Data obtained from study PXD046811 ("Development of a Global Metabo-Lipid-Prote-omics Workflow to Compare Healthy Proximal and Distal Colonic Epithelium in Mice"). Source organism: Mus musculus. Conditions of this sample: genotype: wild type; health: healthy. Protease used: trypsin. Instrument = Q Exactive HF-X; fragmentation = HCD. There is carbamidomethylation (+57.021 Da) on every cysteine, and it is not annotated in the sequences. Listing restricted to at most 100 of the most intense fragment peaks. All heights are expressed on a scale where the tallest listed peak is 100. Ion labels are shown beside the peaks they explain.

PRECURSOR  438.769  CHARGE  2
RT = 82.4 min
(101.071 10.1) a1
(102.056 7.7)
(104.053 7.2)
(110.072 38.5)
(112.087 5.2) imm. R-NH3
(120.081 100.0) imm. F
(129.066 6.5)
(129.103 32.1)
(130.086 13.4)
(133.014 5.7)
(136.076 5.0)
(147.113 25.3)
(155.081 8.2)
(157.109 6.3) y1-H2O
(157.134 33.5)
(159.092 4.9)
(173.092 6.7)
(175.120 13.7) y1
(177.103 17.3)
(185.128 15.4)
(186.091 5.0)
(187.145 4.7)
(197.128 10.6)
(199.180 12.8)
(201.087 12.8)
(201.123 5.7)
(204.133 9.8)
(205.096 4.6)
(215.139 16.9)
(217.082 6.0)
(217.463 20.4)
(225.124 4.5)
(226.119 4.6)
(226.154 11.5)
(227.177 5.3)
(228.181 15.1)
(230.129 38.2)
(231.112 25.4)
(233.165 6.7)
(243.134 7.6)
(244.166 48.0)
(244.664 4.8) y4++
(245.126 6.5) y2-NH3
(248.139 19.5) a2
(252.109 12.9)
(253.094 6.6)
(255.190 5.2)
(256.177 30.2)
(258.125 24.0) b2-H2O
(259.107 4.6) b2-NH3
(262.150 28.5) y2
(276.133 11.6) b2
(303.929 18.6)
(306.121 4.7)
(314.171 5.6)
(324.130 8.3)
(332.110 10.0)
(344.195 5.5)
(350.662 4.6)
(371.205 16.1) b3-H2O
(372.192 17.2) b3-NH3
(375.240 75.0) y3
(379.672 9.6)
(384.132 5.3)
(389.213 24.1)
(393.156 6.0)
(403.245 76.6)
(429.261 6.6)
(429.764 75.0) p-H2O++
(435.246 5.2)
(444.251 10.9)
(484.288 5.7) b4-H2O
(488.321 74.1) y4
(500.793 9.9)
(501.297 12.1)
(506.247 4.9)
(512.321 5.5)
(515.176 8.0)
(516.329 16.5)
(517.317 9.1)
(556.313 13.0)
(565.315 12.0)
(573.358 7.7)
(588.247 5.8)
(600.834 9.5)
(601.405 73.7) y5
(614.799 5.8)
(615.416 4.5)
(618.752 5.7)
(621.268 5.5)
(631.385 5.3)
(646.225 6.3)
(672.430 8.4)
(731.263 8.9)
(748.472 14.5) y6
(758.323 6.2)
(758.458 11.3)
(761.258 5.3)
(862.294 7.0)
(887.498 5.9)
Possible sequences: {"QFLLLSR": "99%"}
Explained intensity: 38%; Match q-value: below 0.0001; Precursor neutral mass: 875.523 Da; Order not fixed by the main ion series: none